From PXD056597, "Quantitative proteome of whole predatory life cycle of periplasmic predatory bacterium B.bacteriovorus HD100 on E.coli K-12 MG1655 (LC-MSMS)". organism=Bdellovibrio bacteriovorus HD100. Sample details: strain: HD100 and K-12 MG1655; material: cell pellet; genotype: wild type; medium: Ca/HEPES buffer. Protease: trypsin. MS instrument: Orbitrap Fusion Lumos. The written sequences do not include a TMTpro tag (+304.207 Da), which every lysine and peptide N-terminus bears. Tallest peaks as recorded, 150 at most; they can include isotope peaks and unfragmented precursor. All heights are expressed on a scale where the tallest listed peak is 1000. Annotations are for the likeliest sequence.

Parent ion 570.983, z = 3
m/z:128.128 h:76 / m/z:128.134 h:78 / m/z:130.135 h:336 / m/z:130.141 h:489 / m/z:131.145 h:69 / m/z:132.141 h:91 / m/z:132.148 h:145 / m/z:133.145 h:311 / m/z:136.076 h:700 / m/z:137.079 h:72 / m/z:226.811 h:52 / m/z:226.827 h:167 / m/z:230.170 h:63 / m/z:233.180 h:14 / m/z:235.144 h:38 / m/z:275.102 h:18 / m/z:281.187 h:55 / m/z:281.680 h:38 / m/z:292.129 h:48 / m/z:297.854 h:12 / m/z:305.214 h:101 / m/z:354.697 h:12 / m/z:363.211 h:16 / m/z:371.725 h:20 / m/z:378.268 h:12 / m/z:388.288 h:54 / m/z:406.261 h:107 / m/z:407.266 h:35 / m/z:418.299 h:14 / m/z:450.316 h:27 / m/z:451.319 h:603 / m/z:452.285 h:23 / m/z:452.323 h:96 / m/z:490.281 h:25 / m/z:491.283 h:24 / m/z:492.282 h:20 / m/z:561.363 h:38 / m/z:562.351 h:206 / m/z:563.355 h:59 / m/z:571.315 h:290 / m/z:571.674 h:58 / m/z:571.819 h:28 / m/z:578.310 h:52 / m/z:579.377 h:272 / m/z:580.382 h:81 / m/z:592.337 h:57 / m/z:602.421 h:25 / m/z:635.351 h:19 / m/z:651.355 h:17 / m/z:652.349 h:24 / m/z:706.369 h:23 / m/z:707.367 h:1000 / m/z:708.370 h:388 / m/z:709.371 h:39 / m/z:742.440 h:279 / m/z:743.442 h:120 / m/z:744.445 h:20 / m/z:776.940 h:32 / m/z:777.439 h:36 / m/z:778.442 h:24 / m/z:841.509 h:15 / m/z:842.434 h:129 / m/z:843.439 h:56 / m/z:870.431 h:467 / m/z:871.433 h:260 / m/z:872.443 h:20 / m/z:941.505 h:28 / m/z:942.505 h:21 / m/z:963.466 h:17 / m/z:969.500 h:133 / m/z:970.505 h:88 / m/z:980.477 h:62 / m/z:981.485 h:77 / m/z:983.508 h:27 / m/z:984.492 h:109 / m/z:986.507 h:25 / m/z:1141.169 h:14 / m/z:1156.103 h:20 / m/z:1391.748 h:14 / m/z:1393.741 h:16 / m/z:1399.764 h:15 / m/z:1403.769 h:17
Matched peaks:
| m/z | ion |
|---|---|
| 451.319 | y1 |
| 579.377 | y2 |
| 742.440 | y3 |
| 371.725 | y3^2 |
| 841.509 | y4 |
| 406.261 | b1 |
| 592.337 | b2 |
| 707.367 | b3 |
| 870.431 | b4 |
| 969.500 | b5 |
| 561.363 | y2-18 |
| 562.351 | y2-17 |
| 281.680 | y2-17^2 |
| 363.211 | y3-17^2 |
| 378.268 | a1 |
| 842.434 | a4 |
| 941.505 | a5 |
| 292.129 | int(YQ) |
| 136.076 | immonium Y |
| 305.214 | whole tag |
| 128.128 | tag reporter |
| 128.134 | tag reporter |
| 130.135 | tag reporter |
| 130.141 | tag reporter |
| 131.145 | tag reporter |
| 132.141 | tag reporter |
| 132.148 | tag reporter |
| 133.145 | tag reporter |
| 137.079 | immonium Y isotope |
| 407.266 | b1 isotope |
| 452.323 | y1 isotope |
| 563.355 | y2-17 isotope |
| 580.382 | y2 isotope |
| 708.370 | b3 isotope |
| 709.371 | b3 2nd isotope |
| 743.442 | y3 isotope |
| 744.445 | y3 2nd isotope |
| 843.439 | a4 isotope |
| 871.433 | b4 isotope |
| 872.443 | b4 2nd isotope |
| 942.505 | a5 isotope |
| 970.505 | b5 isotope |
Top hit: TWDYVYQK (prob. 99%)
Modifications: only the fixed ones; Molecular formula: C69[13C]14H121N13[15N]4O21; Theoretical neutral mass: 1709.9274 Da; Bonds covered: 7 of 7; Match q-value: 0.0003; Protein's organism: Bdellovibrio bacteriovorus; Precursor neutral mass: 1709.927 Da